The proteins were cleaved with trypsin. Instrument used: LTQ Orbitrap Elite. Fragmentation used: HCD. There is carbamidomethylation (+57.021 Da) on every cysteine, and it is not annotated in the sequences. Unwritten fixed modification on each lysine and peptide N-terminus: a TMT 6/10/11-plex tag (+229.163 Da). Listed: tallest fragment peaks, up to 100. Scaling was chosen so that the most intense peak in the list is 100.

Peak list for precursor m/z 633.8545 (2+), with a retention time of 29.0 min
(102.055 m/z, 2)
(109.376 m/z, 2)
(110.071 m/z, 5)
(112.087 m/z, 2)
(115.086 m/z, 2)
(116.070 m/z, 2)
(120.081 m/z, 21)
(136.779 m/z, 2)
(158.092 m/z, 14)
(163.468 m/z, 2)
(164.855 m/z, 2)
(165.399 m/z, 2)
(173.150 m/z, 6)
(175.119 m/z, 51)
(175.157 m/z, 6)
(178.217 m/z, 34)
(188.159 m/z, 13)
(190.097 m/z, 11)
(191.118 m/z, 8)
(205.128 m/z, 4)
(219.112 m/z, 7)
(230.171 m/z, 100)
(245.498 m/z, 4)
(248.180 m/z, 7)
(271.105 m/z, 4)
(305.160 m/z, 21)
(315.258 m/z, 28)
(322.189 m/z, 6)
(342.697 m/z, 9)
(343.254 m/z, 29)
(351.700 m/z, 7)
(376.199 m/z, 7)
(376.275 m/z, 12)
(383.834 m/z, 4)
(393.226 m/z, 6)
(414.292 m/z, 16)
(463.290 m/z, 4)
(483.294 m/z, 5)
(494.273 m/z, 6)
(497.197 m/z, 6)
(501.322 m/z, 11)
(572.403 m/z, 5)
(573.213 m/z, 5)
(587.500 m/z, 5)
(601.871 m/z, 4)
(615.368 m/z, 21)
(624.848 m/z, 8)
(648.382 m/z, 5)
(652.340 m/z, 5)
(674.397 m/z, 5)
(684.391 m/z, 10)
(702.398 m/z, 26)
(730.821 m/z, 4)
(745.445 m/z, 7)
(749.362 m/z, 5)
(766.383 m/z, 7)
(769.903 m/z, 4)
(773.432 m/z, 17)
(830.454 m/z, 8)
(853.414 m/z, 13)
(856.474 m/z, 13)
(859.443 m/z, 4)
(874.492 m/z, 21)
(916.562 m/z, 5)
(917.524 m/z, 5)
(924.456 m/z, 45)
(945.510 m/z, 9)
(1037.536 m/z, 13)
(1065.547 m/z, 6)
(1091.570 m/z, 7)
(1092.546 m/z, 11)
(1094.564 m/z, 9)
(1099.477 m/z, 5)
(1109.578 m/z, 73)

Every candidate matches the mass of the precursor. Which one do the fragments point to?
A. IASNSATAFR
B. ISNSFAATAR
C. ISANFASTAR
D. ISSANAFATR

Best fit: A

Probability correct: 0.99
Ion assignments:
112.087 imm. R-NH3
120.081 imm. F
158.092 y1-NH3
175.119 y1
191.118 internal AF-CO
219.112 internal AF
230.171 whole tag
305.160 y2-NH3
315.258 a1
322.189 y2
343.254 b1
376.199 y3-NH3
393.226 y3
414.292 b2
494.273 y4
501.322 b3
615.368 b4
624.848 prec-H2O²⁺
652.340 y6
684.391 b5-H2O
702.398 b5
745.445 a6
749.362 y7-NH3
766.383 y7
773.432 b6
853.414 y8
856.474 b7-H2O
874.492 b7
917.524 a8
924.456 y9
945.510 b8